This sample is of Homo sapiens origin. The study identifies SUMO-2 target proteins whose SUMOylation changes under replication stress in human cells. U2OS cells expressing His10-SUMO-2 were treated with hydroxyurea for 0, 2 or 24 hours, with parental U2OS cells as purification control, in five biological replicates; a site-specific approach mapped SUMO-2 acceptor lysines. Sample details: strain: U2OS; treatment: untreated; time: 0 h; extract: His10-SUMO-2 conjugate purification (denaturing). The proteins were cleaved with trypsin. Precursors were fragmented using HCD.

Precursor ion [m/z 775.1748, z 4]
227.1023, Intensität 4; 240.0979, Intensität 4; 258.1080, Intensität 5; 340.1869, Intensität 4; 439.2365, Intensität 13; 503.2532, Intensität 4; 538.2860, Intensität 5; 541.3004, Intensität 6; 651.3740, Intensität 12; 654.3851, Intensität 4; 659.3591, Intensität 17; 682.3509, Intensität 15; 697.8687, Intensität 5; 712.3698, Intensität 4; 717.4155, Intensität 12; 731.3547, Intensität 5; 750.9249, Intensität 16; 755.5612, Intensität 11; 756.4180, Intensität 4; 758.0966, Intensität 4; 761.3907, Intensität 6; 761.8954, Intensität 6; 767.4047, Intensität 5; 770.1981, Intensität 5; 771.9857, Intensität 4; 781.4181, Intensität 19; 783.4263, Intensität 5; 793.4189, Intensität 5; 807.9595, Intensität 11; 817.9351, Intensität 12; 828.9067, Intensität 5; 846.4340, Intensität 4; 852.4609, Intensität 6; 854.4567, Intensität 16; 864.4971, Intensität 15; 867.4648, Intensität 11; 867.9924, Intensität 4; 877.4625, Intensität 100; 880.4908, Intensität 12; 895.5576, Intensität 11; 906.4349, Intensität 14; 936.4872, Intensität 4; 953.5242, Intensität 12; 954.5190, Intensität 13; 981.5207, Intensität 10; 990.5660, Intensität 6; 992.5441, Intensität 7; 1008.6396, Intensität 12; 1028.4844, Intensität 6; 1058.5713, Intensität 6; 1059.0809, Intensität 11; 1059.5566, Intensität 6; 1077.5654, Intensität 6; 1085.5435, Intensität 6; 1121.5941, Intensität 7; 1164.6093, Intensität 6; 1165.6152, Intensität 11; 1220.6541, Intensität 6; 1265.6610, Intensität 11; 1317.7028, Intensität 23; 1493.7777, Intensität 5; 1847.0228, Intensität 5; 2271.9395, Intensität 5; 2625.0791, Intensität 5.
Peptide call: LVQEALEAVPRGEIEVVTSSLPELYVEK (0.99)
Calculated mass: 3096.6594 Da | Error: +3.4 ppm | From protein: Periodic tryptophan protein 2 homolog (PWP2, Q15269) | Position in protein: 774-801 | Observed mass: 3096.670 Da | Order taken from the database: L1-A5, P10-E15, P22-E23, Y25-K28
Peak annotations: y7 877.4625, b8 854.4567, int PRGEIE 682.3509, b9 M+1 954.5190, y7²⁺ 439.2365, y5 651.3740, b9 953.5242, b15²⁺ 817.9351, b16²⁺ 867.4648, y11 1265.6610, y9-H2O 1059.5566, b5 541.3004, y8 990.5660, y10 1164.6093, y9 1077.5654, int PELYVE 731.3547, b7 783.4263, y4 538.2860, b6 654.3851, int LPE 340.1869, b9-NH3 936.4872